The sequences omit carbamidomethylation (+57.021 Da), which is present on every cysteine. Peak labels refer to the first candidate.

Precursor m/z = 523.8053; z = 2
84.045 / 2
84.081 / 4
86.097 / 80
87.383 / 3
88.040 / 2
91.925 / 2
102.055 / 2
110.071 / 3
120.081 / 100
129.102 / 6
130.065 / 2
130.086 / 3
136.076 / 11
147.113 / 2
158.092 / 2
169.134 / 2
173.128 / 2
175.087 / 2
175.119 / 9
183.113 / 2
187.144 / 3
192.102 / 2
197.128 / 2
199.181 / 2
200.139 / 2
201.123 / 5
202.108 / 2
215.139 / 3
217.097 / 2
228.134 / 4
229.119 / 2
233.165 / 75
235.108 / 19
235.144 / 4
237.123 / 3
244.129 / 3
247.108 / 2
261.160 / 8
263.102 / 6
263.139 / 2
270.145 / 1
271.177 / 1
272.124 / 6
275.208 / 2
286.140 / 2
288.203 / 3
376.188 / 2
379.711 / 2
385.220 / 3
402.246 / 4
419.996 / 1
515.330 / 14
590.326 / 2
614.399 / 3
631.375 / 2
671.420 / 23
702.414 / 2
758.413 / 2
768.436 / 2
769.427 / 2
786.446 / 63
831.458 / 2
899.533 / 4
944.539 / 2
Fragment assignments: y1 = 175.119, y2 = 288.203, y3 = 402.246, y4 = 515.330, y5 = 614.399, y6 = 671.420, y7 = 786.446, y8 = 899.533, b2 = 261.160, b3 = 376.188, y1-NH3 = 158.092, y2-NH3 = 271.177, y3-NH3 = 385.220, y7-H2O = 768.436, y7-NH3 = 769.427, a2 = 233.165, internal IN-CO = 200.139, internal ID-CO = 201.123, internal IN = 228.134, internal ID = 229.119, internal DGV = 272.124, internal IDG = 286.140, immonium L/I = 86.097, immonium D = 88.040, immonium F = 120.081
Proposed peptides:
* FIDGVINLR [99%]
PTMs: none | Molecular formula: C48H79N13O13 | Calculated monoisotopic mass: 1045.5920 Da | Precursor error: +3.8 ppm | Matched intensity: 78% | Bonds covered: 8 of 8 | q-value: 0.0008

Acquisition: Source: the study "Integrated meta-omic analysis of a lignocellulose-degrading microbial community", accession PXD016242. The proteins had been digested by trypsin. The instrument in this experiment was Q Exactive; ions were fragmented by HCD.